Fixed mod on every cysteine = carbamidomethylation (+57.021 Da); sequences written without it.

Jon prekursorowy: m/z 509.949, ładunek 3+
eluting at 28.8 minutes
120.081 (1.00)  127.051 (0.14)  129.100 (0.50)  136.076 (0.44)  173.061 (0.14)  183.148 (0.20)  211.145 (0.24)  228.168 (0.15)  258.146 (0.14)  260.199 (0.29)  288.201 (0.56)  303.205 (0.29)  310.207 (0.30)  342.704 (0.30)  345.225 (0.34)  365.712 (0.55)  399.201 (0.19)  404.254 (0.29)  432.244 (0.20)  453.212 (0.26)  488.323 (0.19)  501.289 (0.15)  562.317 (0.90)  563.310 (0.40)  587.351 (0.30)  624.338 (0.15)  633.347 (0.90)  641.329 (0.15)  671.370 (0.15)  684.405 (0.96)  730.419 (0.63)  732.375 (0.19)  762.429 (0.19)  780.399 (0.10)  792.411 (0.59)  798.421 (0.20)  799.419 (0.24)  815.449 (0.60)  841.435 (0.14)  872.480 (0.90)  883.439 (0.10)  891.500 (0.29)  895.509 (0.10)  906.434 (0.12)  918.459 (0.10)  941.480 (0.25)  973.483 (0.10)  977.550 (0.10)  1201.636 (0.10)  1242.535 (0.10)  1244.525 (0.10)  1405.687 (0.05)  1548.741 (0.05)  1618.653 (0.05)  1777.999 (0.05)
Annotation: 258.15: TGV internal | 303.21: y_3 | 310.21: b_3 | 365.71: y_8++ | 404.25: y_4 | 562.32: y_6 | 633.35: y_7 | 730.42: y_8 | 798.42: b_9
Leading candidate: VPIVSSGTGPAGTTGVK
Confidence: good, 90%
PTMs: none | Formula: C66H114N18O23 | Theoretical neutral mass: 1526.8304 Da | Bond coverage: 6 of 16 | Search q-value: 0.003 | Precursor neutral mass: 1526.825 Da | Order taken from the database: V1-I3, V4-G9, G12-T13, G15-K17

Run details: The sample was taken from Cyprinus carpio. Experimental condition: material: skin mucus; treatment: non-exposed control; group: non-exposed control. The proteins were cleaved with trypsin. These spectra were measured on TripleTOF 5600.